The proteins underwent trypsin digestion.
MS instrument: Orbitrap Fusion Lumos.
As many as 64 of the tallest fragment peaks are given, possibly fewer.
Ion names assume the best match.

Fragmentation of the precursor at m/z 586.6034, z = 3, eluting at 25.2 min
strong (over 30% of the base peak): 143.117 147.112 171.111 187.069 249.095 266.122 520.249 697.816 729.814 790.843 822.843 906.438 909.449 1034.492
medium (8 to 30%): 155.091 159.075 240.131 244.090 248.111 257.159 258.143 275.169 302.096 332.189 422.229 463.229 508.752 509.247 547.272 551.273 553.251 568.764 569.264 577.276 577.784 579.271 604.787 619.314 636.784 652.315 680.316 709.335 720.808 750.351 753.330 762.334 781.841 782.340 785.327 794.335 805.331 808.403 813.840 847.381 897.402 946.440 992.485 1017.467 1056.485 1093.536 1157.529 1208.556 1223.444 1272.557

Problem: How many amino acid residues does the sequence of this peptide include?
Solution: A total of 15 residues.

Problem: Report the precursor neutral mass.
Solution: From (m/z − 1.00728) × 3 we get 1756.788 Da.

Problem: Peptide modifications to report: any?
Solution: The answer is yes: deamidation on N6 and oxidation on M8.

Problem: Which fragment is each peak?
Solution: 147.112 (y1 +K); 275.169 (y2 +Q); 422.229 (y3 +F); 551.273 (y4 +E); 680.316 (y5 +E); 808.403 (y6 +K); 909.449 (y7 +T); 1056.485 (y8 +M(+15.99)); 1157.529 (y9 +T); 579.271 (y9^2+); 1272.557 (y10 +N(+0.98)); 636.784 (y10^2+); 729.814 (y12^2+ +GE); 794.335 (y13^2+ +E); 822.843 (y14^2+ +G); 171.111 (b2 +LG); 257.159 (y2-H2O); 258.143 (y2-NH3); 992.485 (y8-CH4SO); 1093.536 (y9-CH4SO); 547.272 (y9-CH4SO^2+); 1208.556 (y10-CH4SO); 604.787 (y10-CH4SO^2+); 697.816 (y12-CH4SO^2+); 720.808 (y12-H2O^2+); 762.334 (y13-CH4SO^2+); 785.327 (y13-H2O^2+); 790.843 (y14-CH4SO^2+); 813.840 (y14-H2O^2+); 143.117 (a2); 159.075 (internal GE-CO); 187.069 (internal GE); 244.090 (internal GEG); 302.096 (internal GEN(+0.98))

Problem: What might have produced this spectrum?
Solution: LGEGEN(+0.98)TM(+15.99)TKEEFQK, 0.99